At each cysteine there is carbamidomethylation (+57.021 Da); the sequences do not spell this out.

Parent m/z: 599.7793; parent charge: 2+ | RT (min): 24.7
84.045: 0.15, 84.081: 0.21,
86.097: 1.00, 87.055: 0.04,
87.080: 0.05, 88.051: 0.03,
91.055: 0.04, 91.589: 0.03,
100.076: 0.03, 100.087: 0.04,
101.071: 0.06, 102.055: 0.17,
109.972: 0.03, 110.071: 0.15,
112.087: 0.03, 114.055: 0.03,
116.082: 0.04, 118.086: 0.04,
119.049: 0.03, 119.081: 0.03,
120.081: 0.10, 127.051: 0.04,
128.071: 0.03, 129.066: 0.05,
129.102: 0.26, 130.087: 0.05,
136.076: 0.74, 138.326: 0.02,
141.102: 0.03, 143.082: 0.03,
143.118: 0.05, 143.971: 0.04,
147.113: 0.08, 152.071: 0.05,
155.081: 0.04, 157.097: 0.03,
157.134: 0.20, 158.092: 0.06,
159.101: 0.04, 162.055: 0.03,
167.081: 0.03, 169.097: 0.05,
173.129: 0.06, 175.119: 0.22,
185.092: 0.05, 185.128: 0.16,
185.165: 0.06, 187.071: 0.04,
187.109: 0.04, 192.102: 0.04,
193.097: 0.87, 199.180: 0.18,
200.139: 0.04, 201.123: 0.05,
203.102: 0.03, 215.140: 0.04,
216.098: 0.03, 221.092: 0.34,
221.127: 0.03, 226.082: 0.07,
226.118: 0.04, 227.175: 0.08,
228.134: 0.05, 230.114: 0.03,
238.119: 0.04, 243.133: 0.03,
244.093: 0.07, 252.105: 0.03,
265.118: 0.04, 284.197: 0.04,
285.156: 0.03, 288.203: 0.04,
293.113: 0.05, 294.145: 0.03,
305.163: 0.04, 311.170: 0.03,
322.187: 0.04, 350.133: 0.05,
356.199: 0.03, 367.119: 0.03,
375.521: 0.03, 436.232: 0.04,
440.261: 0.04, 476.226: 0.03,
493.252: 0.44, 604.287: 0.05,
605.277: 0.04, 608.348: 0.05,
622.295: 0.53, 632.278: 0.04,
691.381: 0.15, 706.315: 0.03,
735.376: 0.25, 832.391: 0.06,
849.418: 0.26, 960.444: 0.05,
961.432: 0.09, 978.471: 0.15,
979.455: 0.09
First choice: GYENLEGNFR (0.99)
Modified residues: none
Elemental formula: C52H75N15O18
Calculated mass: 1197.5415 Da
Precursor mass error: +2.2 ppm
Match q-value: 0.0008
From protein: UDP-N-acetylglucosamine 1-carboxyvinyltransferase (murA, E6MIQ0)
Location: 400-409
Protein's organism: Pseudoramibacter alactolyticus
Neutral mass: 1197.544 Da
Order taken from the database: G1-Y2
Peak annotations: 84.045: immonium E-H2O | 86.097: immonium L/I | 87.055: immonium N | 102.055: immonium E | 112.087: immonium R-NH3 | 120.081: immonium F | 136.076: immonium Y | 158.092: y1-NH3 | 175.119: y1 | 187.071: int(EG) | 193.097: a2 | 200.139: int(NL-CO) | 215.140: int(LE-CO) | 216.098: int(EN-CO) | 221.092: b2 | 226.082: int(EN-H2O) | 228.134: int(NL) | 243.133: int(LE) | 244.093: int(EN) | 265.118: int(YE-CO) | 293.113: int(YE) | 305.163: y2-NH3 | 322.187: y2 | 350.133: b3 | 436.232: y3 | 476.226: y4-NH3 | 493.252: y4 | 604.287: y5-H2O | 605.277: y5-NH3 | 622.295: y5 | 706.315: b6 | 735.376: y6 | 832.391: y7-NH3 | 849.418: y7 | 960.444: y8-H2O | 961.432: y8-NH3 | 978.471: y8

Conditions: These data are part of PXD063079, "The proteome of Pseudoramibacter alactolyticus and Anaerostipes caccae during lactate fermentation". Species in the dataset: Anaerostipes caccae and Pseudoramibacter alactolyticus. The sample: material: cells; time: mid-exponential phase. The peptides come from proteins digested with trypsin. The instrument in this experiment was Q Exactive; ions were fragmented by HCD.